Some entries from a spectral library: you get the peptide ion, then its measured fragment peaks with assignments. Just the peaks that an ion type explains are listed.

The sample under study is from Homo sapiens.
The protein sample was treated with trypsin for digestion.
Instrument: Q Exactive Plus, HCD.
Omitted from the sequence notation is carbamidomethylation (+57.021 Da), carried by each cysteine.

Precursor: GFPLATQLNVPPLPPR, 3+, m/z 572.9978
- '120.081': 452 (Imm-F)
- '157.133': 45 (internal-LA-CO)
- '169.133': 49 (internal-VP-CO)
- '175.119': 142 (y1)
- '177.102': 209 (a2)
- '183.149': 188 (internal-PL-CO)
- '185.128': 32 (internal-LA)
- '197.128': 49 (internal-VP)
- '200.139': 39 (internal-LN-CO)
- '205.096': 47 (b2)
- '211.143': 155 (internal-PL)
- '228.134': 117 (internal-LN)
- '230.115': 34 (internal-TQ)
- '242.149': 32 (internal-QL)
- '272.171': 37 (y2)
- '282.181': 81 (internal-PLA)
- '290.183': 182 (y5²⁺)
- '302.152': 40 (b3)
- '338.710': 740 (y6²⁺)
- '352.197': 97 (y3-NH3)
- '369.223': 303 (y3)
- '383.230': 45 (internal-PLAT)
- '482.307': 71 (y4)
- '486.272': 36 (b5)
- '511.287': 161 (internal-PLATQ)
- '579.360': 630 (y5)
- '624.372': 75 (internal-PLATQL)
- '676.412': 1000 (y6)
- '775.485': 43 (y7)
- '889.527': 54 (y8)
Confidence: 99%